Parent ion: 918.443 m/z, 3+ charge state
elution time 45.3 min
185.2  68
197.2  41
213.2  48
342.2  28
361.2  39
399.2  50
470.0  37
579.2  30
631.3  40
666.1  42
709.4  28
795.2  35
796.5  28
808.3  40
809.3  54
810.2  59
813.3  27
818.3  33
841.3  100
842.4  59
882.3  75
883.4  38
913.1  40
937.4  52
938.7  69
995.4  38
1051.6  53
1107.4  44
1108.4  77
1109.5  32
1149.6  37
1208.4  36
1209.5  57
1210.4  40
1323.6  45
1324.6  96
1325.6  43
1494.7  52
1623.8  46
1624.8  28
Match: [Carbamidomethyl]-NNVRSAWYRGQSPAGDGSPEPPTPR
Estimated confidence: very low, 30%
Runners-up: NNVRSAWYRGQSPAGD[Carbamidomethyl]GSPEPPTPR - very low, 5%; anything else - moderate, 65%
Same sequence; the site is what is uncertain.
Fragment ions for the leading candidate: 709.4 = y20^3, 1107.4 = y21^2 +S, 631.3 = b10^2, 937.4 = y9 or b17^2

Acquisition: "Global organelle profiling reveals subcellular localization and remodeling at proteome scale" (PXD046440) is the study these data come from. The study covers Homo sapiens and Human coronavirus OC43. The study maps the subcellular location of human proteins by immuno-capture of organelles and subcellular structures from HEK293 cells carrying CRISPR-introduced endogenous tags, followed by mass spectrometry. It also profiles how protein localization changes after infection with coronavirus OC43. A centrifugation-based nuclear/organelle/cytosol fractionation complements the immunoprecipitations. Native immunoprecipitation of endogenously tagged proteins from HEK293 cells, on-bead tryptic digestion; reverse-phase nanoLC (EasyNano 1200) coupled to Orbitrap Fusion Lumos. Recorded for this sample: strain: HEK293; material: cells. Cleavage enzyme: trypsin. Fragmentation was carried out by HCD, with Orbitrap Fusion Lumos as the instrument. The fragment scans are low resolution (about ±0.5 m/z).